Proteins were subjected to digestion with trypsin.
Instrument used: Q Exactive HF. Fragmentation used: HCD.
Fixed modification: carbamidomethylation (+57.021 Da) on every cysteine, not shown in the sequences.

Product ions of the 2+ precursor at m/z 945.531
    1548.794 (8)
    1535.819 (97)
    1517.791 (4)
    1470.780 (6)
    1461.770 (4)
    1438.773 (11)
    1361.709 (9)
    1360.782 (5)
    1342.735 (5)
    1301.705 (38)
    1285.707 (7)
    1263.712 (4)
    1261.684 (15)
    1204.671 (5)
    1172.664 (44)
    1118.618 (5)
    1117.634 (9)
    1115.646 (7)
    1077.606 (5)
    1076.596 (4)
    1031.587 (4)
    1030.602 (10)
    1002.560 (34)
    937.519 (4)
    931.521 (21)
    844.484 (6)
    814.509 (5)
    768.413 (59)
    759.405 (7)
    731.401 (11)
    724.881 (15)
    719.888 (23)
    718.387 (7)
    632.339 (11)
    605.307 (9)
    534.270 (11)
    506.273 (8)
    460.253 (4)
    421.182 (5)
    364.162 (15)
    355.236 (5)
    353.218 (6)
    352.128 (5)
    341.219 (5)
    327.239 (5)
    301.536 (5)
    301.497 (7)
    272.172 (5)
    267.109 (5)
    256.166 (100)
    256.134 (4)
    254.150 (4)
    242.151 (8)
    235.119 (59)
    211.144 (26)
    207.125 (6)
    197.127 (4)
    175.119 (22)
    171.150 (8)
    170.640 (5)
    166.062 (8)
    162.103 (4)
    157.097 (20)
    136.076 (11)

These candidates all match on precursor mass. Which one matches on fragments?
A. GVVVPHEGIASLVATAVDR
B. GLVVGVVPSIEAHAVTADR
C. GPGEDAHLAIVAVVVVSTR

Result: A, GVVVPHEGIASLVATAVDR.

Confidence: confident, 99%
Fragment assignments:
157.097  b2
175.119  y1
197.127  int. VP
207.125  int. PH-CO
235.119  int. PH
242.151  int. GIA
256.166  b3
267.109  int. HE
327.239  a4
355.236  b4
364.162  int. PHE
421.182  int. PHEG
460.253  y4
534.270  int. PHEGI
605.307  int. PHEGIA
632.339  y6
718.387  b7
719.888  y14^2+
731.401  y7
759.405  y15-H2O^2+
768.413  y15^2+
844.484  y8
931.521  y9
1002.560  y10
1115.646  y11
1172.664  y12
1301.705  y13
1438.773  y14
1535.819  y15